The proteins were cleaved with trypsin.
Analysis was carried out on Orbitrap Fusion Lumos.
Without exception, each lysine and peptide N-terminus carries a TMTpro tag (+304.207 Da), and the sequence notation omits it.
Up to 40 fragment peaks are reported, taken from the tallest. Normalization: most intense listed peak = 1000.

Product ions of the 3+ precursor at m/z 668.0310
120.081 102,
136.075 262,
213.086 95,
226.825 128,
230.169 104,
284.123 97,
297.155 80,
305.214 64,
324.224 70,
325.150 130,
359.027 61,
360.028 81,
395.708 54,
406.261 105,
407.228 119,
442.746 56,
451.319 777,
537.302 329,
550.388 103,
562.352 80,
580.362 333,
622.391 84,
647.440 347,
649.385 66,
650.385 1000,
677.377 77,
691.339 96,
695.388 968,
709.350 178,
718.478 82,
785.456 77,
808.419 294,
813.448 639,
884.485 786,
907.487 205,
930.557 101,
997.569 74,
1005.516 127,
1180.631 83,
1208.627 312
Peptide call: TMLYAIN(-nh3)GGVDEK
Confidence in the match: 0.70
Precursor neutral mass: 2001.071 Da
Marked peaks: 650.39 = b3 | 695.39 = y3 | 884.49 = b5 | 451.32 = y1 | 813.45 = b4 | 580.36 = y2 | 537.30 = b2 | 1208.63 = b9 | 136.08 = immonium Y | 325.15 = internal IN(-nh3)GG | 1005.52 = y7 | 406.26 = b1 | 622.39 = a3 | 1180.63 = a9 | 562.35 = y2-H2O | 785.46 = a4 | 677.38 = y3-H2O | 997.57 = b6 | 305.21 = intact tag